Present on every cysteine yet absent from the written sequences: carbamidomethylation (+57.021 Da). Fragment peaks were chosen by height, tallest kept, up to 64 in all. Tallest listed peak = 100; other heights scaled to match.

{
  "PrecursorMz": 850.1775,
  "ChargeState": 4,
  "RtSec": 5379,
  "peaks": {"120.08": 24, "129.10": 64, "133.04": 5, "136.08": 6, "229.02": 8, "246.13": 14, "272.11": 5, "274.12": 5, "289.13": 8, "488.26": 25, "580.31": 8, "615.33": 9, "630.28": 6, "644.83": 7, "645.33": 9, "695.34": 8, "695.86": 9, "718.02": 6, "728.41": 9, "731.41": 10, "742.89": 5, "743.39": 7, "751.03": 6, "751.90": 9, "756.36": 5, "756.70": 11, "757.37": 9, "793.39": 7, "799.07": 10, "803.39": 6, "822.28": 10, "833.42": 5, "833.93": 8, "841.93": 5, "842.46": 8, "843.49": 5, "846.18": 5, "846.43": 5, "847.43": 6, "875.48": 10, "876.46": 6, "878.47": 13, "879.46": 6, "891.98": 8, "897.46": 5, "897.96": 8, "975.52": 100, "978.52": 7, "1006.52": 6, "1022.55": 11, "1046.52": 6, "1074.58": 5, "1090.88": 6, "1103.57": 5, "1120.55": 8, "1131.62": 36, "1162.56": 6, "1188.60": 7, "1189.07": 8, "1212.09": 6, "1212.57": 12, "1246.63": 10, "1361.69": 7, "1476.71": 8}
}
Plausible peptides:
- KCIGGVIFFHETLYQKDDN[+0.9840]GVPFVRTIQD - 0.98
Calculated monoisotopic mass: 3396.6813 Da
Bond coverage: 18 of 28
Protein: Fructose-bisphosphate aldolase C (ALDOC, P09972)
Location: 72-100
Protein's organism: Homo sapiens
Residues the ladder does not order: K1-C2, I3-V6, T12-L13, V24-D29
Annotation: immonium F at 120.08 | immonium C(cam) at 133.04 | immonium Y at 136.08 | int(CI-CO) at 246.13 | b2-NH3 at 272.11 | int(CI) at 274.12 | b2 at 289.13 | y8^2 at 488.26 | b10^2 at 580.31 | b6 at 615.33 | b11^2 at 644.83 | b11^2 iso1 at 645.33 | b18^3 at 718.02 | b7 at 728.41 | y6 at 731.41 | b13-H2O^2 at 742.89 | b13-NH3^2 at 743.39 | b13^2 at 751.90 | b19^3 at 756.36 | b19^3 iso1 at 756.70 | b14^2 at 833.42 | b14^2 iso1 at 833.93 | b8 at 875.48 | y7 at 878.47 | b15^2 at 897.46 | b15^2 iso1 at 897.96 | y8 at 975.52 | b9 at 1022.55 | y18-H2O^2 at 1046.52 | y9 at 1074.58 | y10 at 1131.62 | b20^2 at 1162.56 | y20^2 at 1188.60 | b21^2 at 1212.09 | y11 at 1246.63 | y12 at 1361.69 | y13 at 1476.71

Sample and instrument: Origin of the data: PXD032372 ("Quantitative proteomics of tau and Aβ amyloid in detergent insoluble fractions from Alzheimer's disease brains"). Source organism: Homo sapiens. Experimental condition: material: frontal cortex; clinical group: Alzheimer's disease. Proteins were subjected to digestion with Lys-N. The measurements used Orbitrap Eclipse as the mass spectrometer and HCD for fragmentation.